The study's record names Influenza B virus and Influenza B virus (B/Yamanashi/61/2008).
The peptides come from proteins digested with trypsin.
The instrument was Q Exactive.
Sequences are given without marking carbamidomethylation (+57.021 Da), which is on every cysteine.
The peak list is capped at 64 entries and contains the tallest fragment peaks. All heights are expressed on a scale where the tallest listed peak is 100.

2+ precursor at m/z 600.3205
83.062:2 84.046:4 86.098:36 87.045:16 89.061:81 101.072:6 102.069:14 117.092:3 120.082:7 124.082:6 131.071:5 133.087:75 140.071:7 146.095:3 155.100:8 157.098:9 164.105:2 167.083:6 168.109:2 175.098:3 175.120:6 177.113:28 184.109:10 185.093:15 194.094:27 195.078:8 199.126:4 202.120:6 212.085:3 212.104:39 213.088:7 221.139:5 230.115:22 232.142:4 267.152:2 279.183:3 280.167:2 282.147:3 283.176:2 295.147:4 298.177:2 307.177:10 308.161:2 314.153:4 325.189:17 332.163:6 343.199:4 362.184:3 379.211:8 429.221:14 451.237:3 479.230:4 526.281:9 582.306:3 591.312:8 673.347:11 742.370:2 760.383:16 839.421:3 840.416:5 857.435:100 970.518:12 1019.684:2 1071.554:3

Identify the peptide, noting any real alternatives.
QTIPSFFFGR (high)

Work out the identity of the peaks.
857.435 [y7], 212.104 [b2-H2O], 86.098 [immonium L/I], 230.115 [b2], 325.189 [b3-H2O], 760.383 [y6], 185.093 [int PS], 429.221 [y7²⁺], 970.518 [y8], 673.347 [y5], 526.281 [y4], 157.098 [int PS-CO], 591.312 [precursor-H2O²⁺], 379.211 [y3], 120.082 [immonium F], 213.088 [b2-NH3], 167.083 [int PS-H2O], 332.163 [int PSF], 101.072 [a1], 202.120 [a2], 175.120 [y1], 840.416 [y7-NH3], 343.199 [b3], 479.230 [int PSFF], 314.153 [int PSF-H2O], 232.142 [y2], 84.046 [immonium Q-NH3], 295.147 [int FF], 839.421 [y7-H2O], 362.184 [y3-NH3], 742.370 [y6-H2O], 280.167 [int IPS-H2O], 298.177 [int IPS], 267.152 [int FF-CO]

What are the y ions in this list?
y1, y2, y3, y4, y5, y6, y7 and y8.

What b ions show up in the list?
b2 and b3.